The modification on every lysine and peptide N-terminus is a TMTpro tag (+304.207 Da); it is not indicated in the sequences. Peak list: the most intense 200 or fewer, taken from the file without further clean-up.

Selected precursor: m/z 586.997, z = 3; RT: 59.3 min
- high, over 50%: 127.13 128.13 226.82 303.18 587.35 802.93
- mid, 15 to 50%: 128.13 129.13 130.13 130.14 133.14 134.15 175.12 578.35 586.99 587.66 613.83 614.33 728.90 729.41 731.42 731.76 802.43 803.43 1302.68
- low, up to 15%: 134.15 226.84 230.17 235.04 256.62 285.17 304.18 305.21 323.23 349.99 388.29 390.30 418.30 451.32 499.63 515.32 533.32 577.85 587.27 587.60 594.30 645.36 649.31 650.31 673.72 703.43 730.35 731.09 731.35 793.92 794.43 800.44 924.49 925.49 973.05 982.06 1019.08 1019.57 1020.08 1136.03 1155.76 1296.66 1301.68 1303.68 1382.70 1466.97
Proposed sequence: IDLGLGRAPGSDQR (probable)
Modifications: only the fixed ones
Theoretical neutral mass: 1757.9709 Da
Bonds covered: 6 of 13
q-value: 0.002
Neutral mass: 1757.969 Da
Stretches of unproven order: L3-G4, L5-R7, A8-D12
What each peak is: reporter ion at 127.13, reporter ion at 128.13, reporter ion at 128.13, reporter ion at 129.13, reporter ion at 130.13, reporter ion at 130.14, reporter ion at 133.14, reporter ion at 134.15, reporter ion at 134.15, y1 at 175.12, y2-H2O at 285.17, y2 at 303.18, y2 isotope at 304.18, intact tag at 305.21, a1 at 390.30, b1 at 418.30, b7++ at 515.32, b2 at 533.32, p+++ at 586.99, y12++ at 613.83, y12++ isotope at 614.33, b4 at 703.43, b12++ at 728.90, y7 at 730.35, y7 isotope at 731.35

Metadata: The sample was digested using trypsin. Acquisition was done on Orbitrap Fusion Lumos.